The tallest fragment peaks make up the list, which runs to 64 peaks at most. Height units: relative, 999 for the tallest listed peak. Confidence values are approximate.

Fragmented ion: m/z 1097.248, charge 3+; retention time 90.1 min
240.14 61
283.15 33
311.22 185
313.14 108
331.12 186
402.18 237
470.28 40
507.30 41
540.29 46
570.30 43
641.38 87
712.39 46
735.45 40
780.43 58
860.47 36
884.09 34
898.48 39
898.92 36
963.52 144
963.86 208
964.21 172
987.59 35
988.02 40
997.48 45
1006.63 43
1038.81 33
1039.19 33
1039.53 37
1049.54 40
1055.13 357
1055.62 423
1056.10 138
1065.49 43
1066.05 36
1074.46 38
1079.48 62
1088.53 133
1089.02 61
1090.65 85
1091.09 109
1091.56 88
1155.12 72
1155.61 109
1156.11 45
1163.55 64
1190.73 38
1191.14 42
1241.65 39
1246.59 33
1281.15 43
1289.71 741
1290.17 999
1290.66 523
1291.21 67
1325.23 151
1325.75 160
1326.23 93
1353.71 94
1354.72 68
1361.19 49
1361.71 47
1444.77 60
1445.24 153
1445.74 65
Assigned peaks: [(1049.54, "y10"), (1006.63, "y19(2+)"), (1055.13, "y20(2+) +P"), (1091.09, "y21(2+) +A"), (1155.61, "y22(2+) +E"), (1190.73, "y23(2+) +A"), (1290.17, "y25(2+) +PT"), (1325.23, "y26(2+) +A"), (1445.24, "y29(2+) +PAA"), (963.86, "y29(3+)"), (331.12, "b3 +[+43.0058]-ESA"), (402.18, "b4 +A"), (570.30, "b6 +PA"), (641.38, "b7 +A"), (712.39, "b8 +A"), (780.43, "b17(2+)"), (735.45, "y7-18"), (313.14, "b3-18"), (1163.55, "b13-18"), (1091.56, "precursor-18(3+)")]
Peptide matches:
- [+43.0058]-ESAAPAAAPTAEAPPPSVVTRPEPQALPSPAIR, very weak, 30%
Measured neutral mass: 3288.722 Da

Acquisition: organism=Homo sapiens. Protease used: trypsin. How were the spectra acquired? On Orbitrap Fusion Lumos, using HCD. Fragment tolerance: 0.5 m/z.